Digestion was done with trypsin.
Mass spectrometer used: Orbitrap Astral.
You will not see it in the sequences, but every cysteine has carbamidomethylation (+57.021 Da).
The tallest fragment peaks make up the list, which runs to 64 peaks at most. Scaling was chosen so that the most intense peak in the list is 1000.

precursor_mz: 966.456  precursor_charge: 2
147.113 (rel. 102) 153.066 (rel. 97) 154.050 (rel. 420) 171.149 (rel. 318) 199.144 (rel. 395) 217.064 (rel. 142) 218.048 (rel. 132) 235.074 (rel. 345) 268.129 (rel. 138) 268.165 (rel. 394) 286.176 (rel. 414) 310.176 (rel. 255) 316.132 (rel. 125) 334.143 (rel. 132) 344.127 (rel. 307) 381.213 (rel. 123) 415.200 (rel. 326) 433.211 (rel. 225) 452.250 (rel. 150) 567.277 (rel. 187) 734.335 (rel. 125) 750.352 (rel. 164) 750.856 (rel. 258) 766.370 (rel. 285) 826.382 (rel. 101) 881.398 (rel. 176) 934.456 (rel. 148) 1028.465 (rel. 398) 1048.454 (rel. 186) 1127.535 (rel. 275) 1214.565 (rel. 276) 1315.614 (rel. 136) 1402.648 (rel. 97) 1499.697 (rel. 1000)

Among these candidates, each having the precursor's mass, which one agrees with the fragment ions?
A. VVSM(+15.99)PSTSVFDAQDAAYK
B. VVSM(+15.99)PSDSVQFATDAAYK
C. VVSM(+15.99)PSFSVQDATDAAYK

Choice A (VVSM(+15.99)PSTSVFDAQDAAYK).

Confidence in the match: 0.99
Annotated peaks:
ion	m/z
y1	147.113
a2	171.149
b2	199.144
int. SM(+15.99)-H2O	217.064
int. SM(+15.99)	235.074
b3-H2O	268.165
b3	286.176
y2	310.176
int. VSM(+15.99)-H2O	316.132
int. VSM(+15.99)	334.143
y3	381.213
b4-H2O	415.200
b4	433.211
y4	452.250
y5	567.277
y14^2	750.352
y14^2+i	750.856
y7	766.370
y8	881.398
precursor-CH4SO^2	934.456
y9	1028.465
y10	1127.535
y11	1214.565
y12	1315.614
y13	1402.648
y14	1499.697